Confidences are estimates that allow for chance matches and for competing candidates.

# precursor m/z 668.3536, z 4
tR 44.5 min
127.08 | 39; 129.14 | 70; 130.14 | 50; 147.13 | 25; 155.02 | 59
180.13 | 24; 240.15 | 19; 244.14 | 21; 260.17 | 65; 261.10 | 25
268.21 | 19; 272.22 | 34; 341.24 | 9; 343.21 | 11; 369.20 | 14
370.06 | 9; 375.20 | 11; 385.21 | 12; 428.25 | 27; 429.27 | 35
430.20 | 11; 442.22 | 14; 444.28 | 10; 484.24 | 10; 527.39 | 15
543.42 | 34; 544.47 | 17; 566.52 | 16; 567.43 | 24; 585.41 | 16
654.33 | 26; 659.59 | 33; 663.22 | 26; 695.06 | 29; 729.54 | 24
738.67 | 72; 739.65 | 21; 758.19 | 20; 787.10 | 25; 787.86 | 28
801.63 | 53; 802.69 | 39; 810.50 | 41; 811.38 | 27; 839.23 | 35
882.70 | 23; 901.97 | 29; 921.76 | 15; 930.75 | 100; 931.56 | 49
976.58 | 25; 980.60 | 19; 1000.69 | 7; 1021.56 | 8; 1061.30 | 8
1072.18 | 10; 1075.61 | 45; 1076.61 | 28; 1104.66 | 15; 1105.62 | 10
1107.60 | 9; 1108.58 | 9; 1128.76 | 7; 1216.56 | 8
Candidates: {"GPLTDVKVPSAESGGGLQ[Deamidated]SSAVKEDLK": "60%", "GPLTDVKVPSAESGGGLQSSAVKEDLK via the M+1 peak": "25%"}
The 1 Da shift has two readings: isotope or deamidation.
Protein: MICOS complex subunit Mic25 (Chchd6, Q91VN4)
Fragment ions (first sequence):
y(19)^2: 930.75
y(15)^2: 738.67
y(1)-18: 129.14
y(2): 260.17
b(2): 155.02
b(8): 810.50
a(2): 127.08
y(17)^2: 839.23
b(8) iso1: 811.38
y(20)^3: 654.33
y(1): 147.13
y(9): 976.58
y(18)^2 or b(19)-18^2: 882.70
a(3): 240.15
y(20)^2: 980.60
b(3): 268.21
b(4): 369.20
y(3): 375.20
b(5): 484.24
a(4): 341.24

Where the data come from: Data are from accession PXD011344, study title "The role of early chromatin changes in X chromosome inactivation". The sample is from Mus musculus. Nuclear extracts, anti-FLAG M2 magnetic bead IP, on-bead trypsin/LysC digestion, C18 StageTip desalting; nano-LC on 50 cm C18 column, 100 min gradient, Orbitrap Fusion with HCD fragmentation and ion trap MS2; label-free quantification. The protein sample was treated with trypsin for digestion. The measurements used Orbitrap Fusion as the mass spectrometer and HCD for fragmentation. The fragment scans are low resolution (about ±0.5 m/z).